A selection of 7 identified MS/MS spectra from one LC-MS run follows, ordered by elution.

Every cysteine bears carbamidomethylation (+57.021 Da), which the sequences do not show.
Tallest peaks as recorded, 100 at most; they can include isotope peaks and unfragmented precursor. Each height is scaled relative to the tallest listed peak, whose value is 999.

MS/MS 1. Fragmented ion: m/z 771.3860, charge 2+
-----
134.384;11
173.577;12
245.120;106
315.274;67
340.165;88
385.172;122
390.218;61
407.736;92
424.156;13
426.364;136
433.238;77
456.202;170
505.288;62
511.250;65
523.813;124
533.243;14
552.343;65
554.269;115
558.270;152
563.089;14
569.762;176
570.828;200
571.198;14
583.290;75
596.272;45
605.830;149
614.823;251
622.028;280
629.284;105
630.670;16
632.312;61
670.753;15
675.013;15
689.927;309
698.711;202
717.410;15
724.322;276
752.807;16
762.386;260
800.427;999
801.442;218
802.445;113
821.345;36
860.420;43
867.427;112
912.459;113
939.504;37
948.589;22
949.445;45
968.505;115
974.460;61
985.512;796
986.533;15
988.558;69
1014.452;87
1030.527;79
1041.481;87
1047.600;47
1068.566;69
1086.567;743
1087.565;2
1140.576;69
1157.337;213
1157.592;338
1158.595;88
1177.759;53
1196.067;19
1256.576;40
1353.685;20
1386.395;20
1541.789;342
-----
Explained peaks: 433.24: y4, 800.43: y8, 985.51: y10 +GQ, 1086.57: y11 +T, 1157.59: y12 +A, 614.82: y13^2 +A, 385.17: b4, 456.20: b5 +A, 1140.58: y12-17, 596.27: b7-18, 724.32: b8-18, 949.45: b10-18, 762.39: p-18^2, 1087.57: y11 iso1, 1158.60: y12 iso1
Leading candidate: (ac)-AEAAATGQPQAAANTK
Est. probability: 90%
Next best: n/a
Precursor neutral mass: 1540.757 Da

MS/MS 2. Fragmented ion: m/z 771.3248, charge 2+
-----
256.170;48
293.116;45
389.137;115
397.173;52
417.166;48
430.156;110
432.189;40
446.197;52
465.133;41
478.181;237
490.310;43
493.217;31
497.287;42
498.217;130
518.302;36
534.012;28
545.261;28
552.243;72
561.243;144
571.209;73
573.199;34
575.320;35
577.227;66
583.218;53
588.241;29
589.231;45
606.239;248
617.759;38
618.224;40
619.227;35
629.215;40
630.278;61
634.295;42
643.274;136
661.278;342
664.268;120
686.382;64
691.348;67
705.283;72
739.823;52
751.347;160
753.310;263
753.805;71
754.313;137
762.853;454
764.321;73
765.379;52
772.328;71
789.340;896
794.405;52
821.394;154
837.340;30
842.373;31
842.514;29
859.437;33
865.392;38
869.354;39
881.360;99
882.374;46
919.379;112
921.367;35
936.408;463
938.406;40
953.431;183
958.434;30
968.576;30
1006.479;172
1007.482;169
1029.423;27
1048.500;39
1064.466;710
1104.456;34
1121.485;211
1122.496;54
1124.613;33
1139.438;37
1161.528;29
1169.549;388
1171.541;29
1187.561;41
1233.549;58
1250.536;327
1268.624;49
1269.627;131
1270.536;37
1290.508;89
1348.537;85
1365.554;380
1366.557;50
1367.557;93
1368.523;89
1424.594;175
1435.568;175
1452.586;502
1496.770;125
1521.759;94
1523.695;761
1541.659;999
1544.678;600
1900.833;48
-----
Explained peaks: 478.18: y5, 606.24: y6 +Q, 753.31: y7 +F, 881.36: y8 +Q, 397.17: b3 +CHV, 498.22: b4 +T, 661.28: b5 +Y, 789.34: b6 +Q, 936.41: b7 +F, 1064.47: b8 +Q, 1121.49: b9 +G, 561.24: b9^2, 1250.54: b10 +E, 1365.55: b11 +D, 1452.59: b12 +S, 643.27: b5-18, 919.38: b7-17, 1104.46: b9-17, 552.24: b9-18^2, 1348.54: b11-17, 1435.57: b12-17, 1424.59: a12, 430.16: internal-QGED, 754.31: y7 iso1, 1122.50: b9 iso1, 1366.56: b11 iso1
Leading candidate: CHVTYQFQGEDSA
Est. probability: 99%
Next best: n/a
From protein: Ubiquitin-40S ribosomal protein S27a (L914_10173, W2IXD3) | Precursor neutral mass: 1540.635 Da

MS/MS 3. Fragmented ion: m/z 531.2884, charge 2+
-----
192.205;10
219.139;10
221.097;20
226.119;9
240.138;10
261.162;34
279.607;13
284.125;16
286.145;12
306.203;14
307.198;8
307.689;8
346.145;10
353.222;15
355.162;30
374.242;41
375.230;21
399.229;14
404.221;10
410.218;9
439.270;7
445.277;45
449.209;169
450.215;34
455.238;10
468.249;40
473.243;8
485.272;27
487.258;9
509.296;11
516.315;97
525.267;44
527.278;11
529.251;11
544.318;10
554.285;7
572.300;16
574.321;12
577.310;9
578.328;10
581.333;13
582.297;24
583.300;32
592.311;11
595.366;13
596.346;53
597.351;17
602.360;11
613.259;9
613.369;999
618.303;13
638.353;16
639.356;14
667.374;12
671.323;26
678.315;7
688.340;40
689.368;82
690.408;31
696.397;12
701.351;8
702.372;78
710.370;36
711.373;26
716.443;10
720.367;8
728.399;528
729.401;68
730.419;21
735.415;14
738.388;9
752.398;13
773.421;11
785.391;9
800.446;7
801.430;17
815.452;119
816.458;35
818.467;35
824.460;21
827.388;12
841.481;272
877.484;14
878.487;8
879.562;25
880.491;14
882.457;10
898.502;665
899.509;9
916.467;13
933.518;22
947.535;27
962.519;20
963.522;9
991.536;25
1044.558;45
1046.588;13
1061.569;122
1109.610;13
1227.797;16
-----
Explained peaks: 261.16: y2 +NK, 374.24: y3 +L, 445.28: y4 +A, 516.32: y5 +A, 613.37: y6 +P, 728.40: y7 +D, 841.48: y8 +L, 898.50: y9 +G, 221.10: b2 +YG, 449.21: b4 +LD, 688.34: b7 +PAA, 801.43: b8 +L, 596.35: y6-17, 824.46: y8-17, 880.49: y9-18, 773.42: a8, 1061.57: p, 284.13: internal-DPA, 353.22: internal-PAAL, 355.16: internal-DPAA, 450.22: b4 iso1, 597.35: y6-17 iso1, 729.40: y7 iso1, 899.51: y9 iso1
Leading candidate: YGLDPAALNK
Est. probability: 99%
Next best: n/a
Precursor neutral mass: 1060.562 Da

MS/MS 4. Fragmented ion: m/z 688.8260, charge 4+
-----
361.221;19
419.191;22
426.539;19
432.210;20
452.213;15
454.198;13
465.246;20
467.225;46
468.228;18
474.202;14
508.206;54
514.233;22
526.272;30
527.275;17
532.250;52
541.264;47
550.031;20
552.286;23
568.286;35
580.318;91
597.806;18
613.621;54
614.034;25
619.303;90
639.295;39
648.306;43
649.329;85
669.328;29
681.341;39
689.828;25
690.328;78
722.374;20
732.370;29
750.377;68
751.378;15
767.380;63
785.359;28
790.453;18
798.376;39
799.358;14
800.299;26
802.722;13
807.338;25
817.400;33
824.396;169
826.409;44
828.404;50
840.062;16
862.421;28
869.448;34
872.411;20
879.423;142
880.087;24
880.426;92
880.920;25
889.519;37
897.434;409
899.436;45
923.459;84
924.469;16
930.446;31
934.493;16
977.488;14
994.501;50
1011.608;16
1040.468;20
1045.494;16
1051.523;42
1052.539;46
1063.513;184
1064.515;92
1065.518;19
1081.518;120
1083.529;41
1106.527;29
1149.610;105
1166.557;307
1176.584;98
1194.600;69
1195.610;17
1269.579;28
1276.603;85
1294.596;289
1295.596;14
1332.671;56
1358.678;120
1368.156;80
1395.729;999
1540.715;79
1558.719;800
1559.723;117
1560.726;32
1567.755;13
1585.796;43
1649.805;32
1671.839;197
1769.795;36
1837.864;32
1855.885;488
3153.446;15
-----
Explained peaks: 767.38: y6, 824.40: y7 +G, 923.46: y8 +V, 1051.52: y10 +GA, 526.27: y10^2, 1166.56: y11 +D, 1294.60: y12 +Q, 432.21: y12^3, 1558.72: y14 +YT, 1855.89: y17 +PSL, 619.30: y17^3, 1276.60: y23^2, 467.23: b4, 580.32: b5 +L, 897.43: b8 +STE, 994.50: b9 +P, 1081.52: b10 +S, 541.26: b10^2, 1194.60: b11 +L, 597.81: b11^2, 977.49: y9-17, 639.30: y12-17^2, 1540.72: y14-18, 1837.86: y17-18, 649.33: b6-18, 750.38: b7-18, 879.42: b8-18, 1063.51: b10-18, 532.25: b10-18^2, 1176.58: b11-18, 508.21: internal-YTQD, 468.23: b4 iso1, 751.38: b7-18 iso1, 880.43: b8-18 iso1, 924.47: y8 iso1, 1064.52: b10-18 iso1, 1065.52: b10-18 iso2, 1195.61: b11 iso1, 1295.60: y12 iso1, 1559.72: y14 iso1, 1560.73: y14 iso2
Leading candidate: VTEHLSTEPSLYTQDGAVGSFKDDR
Est. probability: 90%
Next best: n/a
Precursor neutral mass: 2751.275 Da

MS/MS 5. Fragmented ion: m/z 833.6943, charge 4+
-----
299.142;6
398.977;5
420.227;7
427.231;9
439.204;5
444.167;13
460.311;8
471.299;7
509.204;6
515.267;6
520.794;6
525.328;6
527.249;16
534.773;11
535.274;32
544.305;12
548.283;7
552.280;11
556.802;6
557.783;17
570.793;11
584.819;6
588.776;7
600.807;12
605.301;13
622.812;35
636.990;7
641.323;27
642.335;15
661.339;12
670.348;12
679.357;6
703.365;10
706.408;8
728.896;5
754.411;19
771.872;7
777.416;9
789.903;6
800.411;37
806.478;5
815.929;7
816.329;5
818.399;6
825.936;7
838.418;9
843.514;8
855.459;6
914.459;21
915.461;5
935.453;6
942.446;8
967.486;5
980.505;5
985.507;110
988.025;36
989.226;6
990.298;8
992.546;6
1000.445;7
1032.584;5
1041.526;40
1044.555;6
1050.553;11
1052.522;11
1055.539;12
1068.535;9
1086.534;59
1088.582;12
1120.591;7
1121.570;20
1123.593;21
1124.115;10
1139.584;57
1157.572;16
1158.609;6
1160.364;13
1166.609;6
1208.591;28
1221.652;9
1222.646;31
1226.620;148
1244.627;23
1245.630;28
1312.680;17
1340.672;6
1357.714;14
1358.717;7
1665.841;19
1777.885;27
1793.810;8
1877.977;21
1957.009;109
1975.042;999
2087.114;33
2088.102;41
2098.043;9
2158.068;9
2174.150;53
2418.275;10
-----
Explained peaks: 806.48: y7, 1120.59: y10 +AEN, 1221.65: y11 +T, 1877.98: y18, 1975.04: y19 +P, 988.03: y19^2, 1044.56: y20^2 +L, 1123.59: y22^2 +AS, 2418.28: y24 +AT, 1068.54: y31^3, 471.30: b4, 800.41: b7 +AEE, 914.46: b8 +N, 985.51: b9 +A, 1086.53: b10 +T, 1157.57: b11 +A, 1244.63: b12 +S, 622.81: b12^2, 1357.71: b13 +L, 679.36: b13^2, 552.28: y10-17^2, 1957.01: y19-18, 967.49: b9-18, 534.77: b10-18^2, 1139.58: b11-18, 1226.62: b12-18, 1340.67: b13-17, 670.35: b13-18^2, 915.46: b8 iso1, 1245.63: b12 iso1, 1358.72: b13 iso1
Leading candidate: KTIQAEENATASLPTGNSIAITAENTTESIKK
Est. probability: 90%
Next best: n/a
Precursor neutral mass: 3330.748 Da

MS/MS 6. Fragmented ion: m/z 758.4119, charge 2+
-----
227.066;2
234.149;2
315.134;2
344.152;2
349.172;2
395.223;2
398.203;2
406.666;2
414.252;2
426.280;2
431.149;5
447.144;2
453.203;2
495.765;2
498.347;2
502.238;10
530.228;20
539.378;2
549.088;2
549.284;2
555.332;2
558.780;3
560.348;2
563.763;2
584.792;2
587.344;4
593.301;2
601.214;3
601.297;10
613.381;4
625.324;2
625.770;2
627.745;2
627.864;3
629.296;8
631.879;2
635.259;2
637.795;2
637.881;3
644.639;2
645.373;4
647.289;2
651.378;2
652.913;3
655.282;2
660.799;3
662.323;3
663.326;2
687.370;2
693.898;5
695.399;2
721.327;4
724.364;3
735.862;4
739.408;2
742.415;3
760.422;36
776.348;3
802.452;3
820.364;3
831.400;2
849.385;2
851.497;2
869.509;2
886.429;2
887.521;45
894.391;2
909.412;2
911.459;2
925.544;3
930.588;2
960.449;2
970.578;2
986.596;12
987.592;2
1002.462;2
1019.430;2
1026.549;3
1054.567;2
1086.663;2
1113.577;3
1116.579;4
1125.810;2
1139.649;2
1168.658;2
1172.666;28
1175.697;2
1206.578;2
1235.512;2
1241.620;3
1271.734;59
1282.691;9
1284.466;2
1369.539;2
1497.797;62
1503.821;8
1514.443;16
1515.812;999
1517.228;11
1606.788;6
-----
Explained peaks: 234.15: y2 +SK, 349.17: y3 +D, 887.52: y8, 986.60: y9 +V, 1172.67: y10 +W, 1271.73: y11 +V, 693.90: y12^2 +D, 344.15: b3 +EDV, 530.23: b4 +W, 629.30: b5 +V, 1054.57: b9, 1282.69: b11 +LD, 869.51: y8-18, 627.86: y11-17^2, 227.07: b2-18, 601.30: a5, 1515.81: p, 987.59: y9 iso1
Leading candidate: EDVWVKPSLLDSK
Est. probability: 90%
Next best: n/a
Precursor neutral mass: 1514.809 Da

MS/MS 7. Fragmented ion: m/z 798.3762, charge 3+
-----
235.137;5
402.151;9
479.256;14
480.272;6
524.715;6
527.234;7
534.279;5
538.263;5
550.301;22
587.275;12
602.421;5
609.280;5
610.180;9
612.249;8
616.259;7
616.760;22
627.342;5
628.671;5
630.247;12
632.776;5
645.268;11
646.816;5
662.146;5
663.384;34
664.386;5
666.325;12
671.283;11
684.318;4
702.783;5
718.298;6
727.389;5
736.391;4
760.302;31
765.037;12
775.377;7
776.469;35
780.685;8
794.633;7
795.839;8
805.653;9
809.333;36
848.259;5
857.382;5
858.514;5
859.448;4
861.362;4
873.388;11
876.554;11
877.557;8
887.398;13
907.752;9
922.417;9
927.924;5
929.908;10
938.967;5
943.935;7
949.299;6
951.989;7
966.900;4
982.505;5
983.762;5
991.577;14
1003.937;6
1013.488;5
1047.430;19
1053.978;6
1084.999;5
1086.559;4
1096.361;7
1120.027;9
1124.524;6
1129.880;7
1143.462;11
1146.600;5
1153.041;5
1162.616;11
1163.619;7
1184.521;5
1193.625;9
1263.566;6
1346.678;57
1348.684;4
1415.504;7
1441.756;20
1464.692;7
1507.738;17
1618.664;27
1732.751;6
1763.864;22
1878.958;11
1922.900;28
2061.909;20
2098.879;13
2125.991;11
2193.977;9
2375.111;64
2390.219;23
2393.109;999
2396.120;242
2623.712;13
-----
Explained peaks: 479.26: y4, 550.30: y5 +A, 663.38: y6 +L, 776.47: y7 +L, 1162.62: y11, 1346.68: y13 +PS, 1763.86: y16 +KEC, 938.97: y17^2 +L, 982.51: y18^2 +S, 1120.03: y20^2 +DC, 630.25: b6, 887.40: b8 +KE, 1047.43: b9 +C, 616.26: b11^2 +PS, 809.33: b15^2, 922.42: b17^2 +LL, 2061.91: b19 +AF, 858.51: y8-17, 612.25: b6-18, 2393.11: p, 664.39: y6 iso1, 1163.62: y11 iso1
Leading candidate: GPDCSLKECPSGDDVLLAFGQK
Est. probability: 90%
Next best: n/a
From protein: Mitochondrial Carrier (MC) Family (AM587_10004664, W2LUN1) | Precursor neutral mass: 2392.107 Da

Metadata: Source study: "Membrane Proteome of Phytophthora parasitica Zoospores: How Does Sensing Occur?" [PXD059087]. The sample was prepared from Phytophthora nicotianae. The study asks which membrane proteins of Phytophthora parasitica zoospores could mediate environmental sensing, and whether they are polarized between flagella and cell body. Flagella and cell bodies were separated by vortexing, enriched for membrane proteins, gel-fractionated into bands and analysed by label-free LC-MS/MS in four biological replicates per fraction. Experimental condition: material: zoospore flagella membrane fraction; time: zoospore stage; medium: V8 liquid medium, then 2% water agar for 7 days, zoospores released in water; extract: membrane-enriched (Mem-PER), SDS-PAGE gel band in-gel tryptic digest. The digest was prepared with trypsin. Spectra from timsTOF Pro.